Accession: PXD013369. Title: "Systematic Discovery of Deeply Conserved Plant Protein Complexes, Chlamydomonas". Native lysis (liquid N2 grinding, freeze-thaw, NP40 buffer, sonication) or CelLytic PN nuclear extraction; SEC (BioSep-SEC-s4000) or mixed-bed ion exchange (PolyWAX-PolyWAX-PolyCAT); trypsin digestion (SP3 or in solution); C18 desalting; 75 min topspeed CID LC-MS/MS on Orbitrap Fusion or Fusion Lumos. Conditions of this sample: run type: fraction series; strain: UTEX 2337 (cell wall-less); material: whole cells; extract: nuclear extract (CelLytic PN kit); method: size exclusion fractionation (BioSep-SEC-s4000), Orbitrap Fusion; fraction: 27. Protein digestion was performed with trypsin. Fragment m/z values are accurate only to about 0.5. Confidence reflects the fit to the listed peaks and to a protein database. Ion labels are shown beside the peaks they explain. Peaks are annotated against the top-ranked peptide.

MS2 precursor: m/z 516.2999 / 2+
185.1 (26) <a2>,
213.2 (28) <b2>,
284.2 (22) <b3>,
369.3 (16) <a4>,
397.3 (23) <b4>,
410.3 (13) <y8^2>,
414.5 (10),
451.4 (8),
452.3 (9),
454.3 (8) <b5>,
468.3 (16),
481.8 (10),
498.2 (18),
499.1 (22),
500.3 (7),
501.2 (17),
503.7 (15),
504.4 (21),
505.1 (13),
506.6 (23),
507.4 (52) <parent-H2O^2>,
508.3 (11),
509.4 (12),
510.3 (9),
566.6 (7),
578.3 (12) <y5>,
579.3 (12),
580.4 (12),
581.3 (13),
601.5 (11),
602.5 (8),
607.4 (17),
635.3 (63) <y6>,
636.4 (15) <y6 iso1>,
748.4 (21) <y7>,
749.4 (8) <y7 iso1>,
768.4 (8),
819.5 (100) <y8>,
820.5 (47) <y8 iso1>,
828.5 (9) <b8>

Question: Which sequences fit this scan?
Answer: LVALGTC(cam)IGK
Estimated confidence: very high, 99%
Other possibilities: -

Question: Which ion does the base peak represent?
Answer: At m/z 819.5 the ion is y8, which denotes the last 8 residues (ALGTCIGK), charge 1+.

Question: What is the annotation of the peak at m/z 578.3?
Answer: m/z 578.3 represents y5, namely the last 5 residues (TCIGK), charge 1+.